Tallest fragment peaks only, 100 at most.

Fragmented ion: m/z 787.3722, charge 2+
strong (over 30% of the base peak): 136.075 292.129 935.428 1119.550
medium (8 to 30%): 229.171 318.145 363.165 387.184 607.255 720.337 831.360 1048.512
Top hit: GAYYAISQLSDEEK
Probability: 0.90
Elemental formula: C69H104N16O26
Backbone bonds with an ion: 6 of 13
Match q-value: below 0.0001
Source protein: L-threonine dehydratase (ilvA, A0AAX1K1M0)
Organism: Streptococcus mutans
Residues whose order the peaks leave open: G1-Y3, S7-Q8, S10-K14
Fragment annotation: 136.08: imm Y | 292.13: b3 | 387.18: y3-H2O | 607.26: y5 | 720.34: y6 | 935.43: y8 | 1048.51: y9 | 1119.55: y10

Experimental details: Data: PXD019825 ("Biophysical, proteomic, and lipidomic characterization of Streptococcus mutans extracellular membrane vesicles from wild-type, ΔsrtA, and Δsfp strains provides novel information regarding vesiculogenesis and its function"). The material is from Streptococcus mutans serotype C. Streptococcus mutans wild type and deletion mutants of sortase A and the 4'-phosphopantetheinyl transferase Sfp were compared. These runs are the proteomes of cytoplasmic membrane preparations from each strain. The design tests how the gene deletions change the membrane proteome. Conditions of this sample: material: cytoplasmic membrane; medium: Terleckyj defined medium; genotype: sfp deletion. Protease used: trypsin. Recorded on Q Exactive HF.